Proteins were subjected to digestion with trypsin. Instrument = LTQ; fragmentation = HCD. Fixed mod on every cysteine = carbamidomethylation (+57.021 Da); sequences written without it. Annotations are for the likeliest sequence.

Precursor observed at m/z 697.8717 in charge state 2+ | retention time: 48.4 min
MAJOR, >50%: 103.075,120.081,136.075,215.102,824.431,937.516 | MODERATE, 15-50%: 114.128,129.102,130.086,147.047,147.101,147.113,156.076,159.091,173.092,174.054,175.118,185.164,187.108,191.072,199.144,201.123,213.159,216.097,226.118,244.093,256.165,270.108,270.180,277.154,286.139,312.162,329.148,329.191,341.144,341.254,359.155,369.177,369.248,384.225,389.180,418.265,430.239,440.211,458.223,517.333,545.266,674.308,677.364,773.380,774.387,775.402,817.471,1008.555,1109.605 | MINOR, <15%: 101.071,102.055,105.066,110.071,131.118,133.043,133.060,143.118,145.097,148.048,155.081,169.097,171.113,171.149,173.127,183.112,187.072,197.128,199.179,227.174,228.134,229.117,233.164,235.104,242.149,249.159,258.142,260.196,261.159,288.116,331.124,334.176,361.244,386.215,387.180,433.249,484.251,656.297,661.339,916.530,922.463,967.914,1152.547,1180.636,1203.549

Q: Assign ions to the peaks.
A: y1 +K = 147.113 | y2 +I = 260.196 | y3 +T = 361.244 | y4 +G = 418.265 | y5 +V = 517.333 | y6 +C = 677.364 | y7 +F = 824.431 | y8 +I = 937.516 | y9 +A = 1008.555 | y10 +T = 1109.605 | y11 +A = 1180.636 | b2 +VD = 215.102 | b3 +A = 286.139 | b5 +TA = 458.223 | y1-H2O = 129.102 | y1-NH3 = 130.086 | b4-H2O = 369.177 | b5-H2O = 440.211 | a2 = 187.108 | a3 = 258.142 | internal-DAT-H2O = 270.108 | internal-DAT = 288.116 | internal-DATA = 359.155 | imm F = 120.081 | imm C(cam) = 133.043

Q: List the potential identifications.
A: VDATAIFCVGTIK [0.99]

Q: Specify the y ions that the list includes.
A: y1, y2, y3, y4, y5, y6, y7, y8, y9, y10 and y11.

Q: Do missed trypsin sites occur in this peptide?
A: The peptide contains none.

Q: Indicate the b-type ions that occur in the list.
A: b2, b3 and b5.

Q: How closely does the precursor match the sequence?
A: theoretical_mz=697.8710; error=+0.9 ppm.